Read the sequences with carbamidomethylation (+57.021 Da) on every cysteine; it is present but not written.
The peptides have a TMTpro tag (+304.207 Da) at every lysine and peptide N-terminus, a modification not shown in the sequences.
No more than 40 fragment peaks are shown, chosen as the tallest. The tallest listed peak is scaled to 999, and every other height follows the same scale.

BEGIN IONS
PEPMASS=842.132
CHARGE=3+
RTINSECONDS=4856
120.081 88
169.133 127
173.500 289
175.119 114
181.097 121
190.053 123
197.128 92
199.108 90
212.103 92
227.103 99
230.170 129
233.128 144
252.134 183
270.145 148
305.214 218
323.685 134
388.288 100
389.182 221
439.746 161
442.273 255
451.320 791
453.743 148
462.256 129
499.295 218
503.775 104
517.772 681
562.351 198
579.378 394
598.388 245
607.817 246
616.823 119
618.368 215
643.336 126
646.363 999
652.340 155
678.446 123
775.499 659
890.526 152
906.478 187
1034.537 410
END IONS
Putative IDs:
1. HGFPYQPTALAFDPVQK	high
Modifications: only the fixed ones
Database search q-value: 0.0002
Source protein: Syntaxin binding protein 5L (Stxbp5l, D3ZU84)
Protein's organism: Rattus norvegicus
Precursor neutral mass: 2523.374 Da
Fragment matches: 646.36 (b(3)); 451.32 (y(1)); 517.77 (b(6)++); 775.50 (y(4)); 1034.54 (b(6)); 579.38 (y(2)); 442.27 (b(1)); 607.82 (b(8)-H2O++); 389.18 (internal-PYQ); 499.30 (b(2)); 305.21 (intact tag); 618.37 (a(3)); 562.35 (y(2)-NH3); 906.48 (b(5)); 252.13 (internal-PTA-H2O); 652.34 (b(9)++); 890.53 (y(5)); 453.74 (b(5)++); 270.15 (internal-PTA); 323.69 (b(3)++); 169.13 (internal-PV-CO); 643.34 (b(9)-H2O++); 678.45 (y(3)); 181.10 (internal-PT-H2O); 616.82 (b(8)++); 197.13 (internal-PV); 199.11 (internal-PT); 120.08 (immonium F)

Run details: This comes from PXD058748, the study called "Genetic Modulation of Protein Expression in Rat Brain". In terms of species, the sample is from Rattus norvegicus. Sample conditions: material: whole brain. The enzyme used for digestion was trypsin. Fragment spectra were generated by HCD and measured on Orbitrap Fusion.